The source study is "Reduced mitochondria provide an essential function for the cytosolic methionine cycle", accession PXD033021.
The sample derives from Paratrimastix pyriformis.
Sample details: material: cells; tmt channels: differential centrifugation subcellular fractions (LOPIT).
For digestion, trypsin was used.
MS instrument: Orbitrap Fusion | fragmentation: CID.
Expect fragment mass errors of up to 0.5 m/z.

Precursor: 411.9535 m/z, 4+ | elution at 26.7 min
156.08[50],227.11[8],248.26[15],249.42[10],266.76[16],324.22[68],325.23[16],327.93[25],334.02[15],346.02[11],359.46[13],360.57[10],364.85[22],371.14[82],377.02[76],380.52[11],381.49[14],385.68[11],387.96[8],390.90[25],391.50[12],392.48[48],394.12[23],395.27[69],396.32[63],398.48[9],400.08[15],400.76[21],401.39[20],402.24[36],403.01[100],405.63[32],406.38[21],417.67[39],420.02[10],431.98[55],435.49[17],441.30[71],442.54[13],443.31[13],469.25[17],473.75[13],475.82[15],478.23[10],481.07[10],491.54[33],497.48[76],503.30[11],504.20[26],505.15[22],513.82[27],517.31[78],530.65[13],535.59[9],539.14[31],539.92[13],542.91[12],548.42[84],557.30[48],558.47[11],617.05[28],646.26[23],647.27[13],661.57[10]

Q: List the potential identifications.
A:
  [TMT6plex]-TGEEHTAASHAPAH	0.99

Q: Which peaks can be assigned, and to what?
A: y(1) 156.08 | y(2) 227.11 | y(3) 324.22 | y(7)²⁺ 346.02 | y(8)²⁺ 381.49 | b(5)²⁺ 392.48 | y(4) 395.27 | y(9)²⁺ 431.98 | b(7)²⁺ 478.23 | b(13)³⁺ 497.48 | b(8)²⁺ 513.82 | b(3) 517.31 | b(9)²⁺ 557.30 | b(4) 646.26 | b(11)²⁺ 661.57

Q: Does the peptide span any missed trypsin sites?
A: It has none.

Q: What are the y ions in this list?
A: y1, y2, y3, y4, y7, y8 and y9.

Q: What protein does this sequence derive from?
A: dihydropyrimidine dehydrogenase (NADP(+)) (PAPYR_7651, A0ABQ8UI72), residues 1004 to 1017.